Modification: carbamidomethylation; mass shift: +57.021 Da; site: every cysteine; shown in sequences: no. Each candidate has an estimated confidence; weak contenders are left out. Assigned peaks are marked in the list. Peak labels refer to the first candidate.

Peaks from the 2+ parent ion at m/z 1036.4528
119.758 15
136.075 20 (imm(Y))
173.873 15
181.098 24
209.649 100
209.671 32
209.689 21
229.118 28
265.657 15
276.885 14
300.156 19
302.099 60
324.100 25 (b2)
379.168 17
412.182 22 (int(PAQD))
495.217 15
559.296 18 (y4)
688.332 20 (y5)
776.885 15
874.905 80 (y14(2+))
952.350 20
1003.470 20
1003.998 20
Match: YCPAQDCNYVIEFHQK
Est. probability: 0.60
Lower-ranked matches: something unlisted [0.40]
Precursor neutral mass: 2070.891 Da

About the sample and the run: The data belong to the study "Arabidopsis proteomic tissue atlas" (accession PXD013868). Organism: Arabidopsis thaliana. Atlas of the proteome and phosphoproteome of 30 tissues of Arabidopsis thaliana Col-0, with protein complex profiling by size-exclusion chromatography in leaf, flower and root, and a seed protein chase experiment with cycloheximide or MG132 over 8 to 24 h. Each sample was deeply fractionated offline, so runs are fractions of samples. Sample details: strain: Columbia-0; genotype: wild type. Digestion: trypsin. The fragmentation method was HCD, and the measurements were made on Q Exactive HF.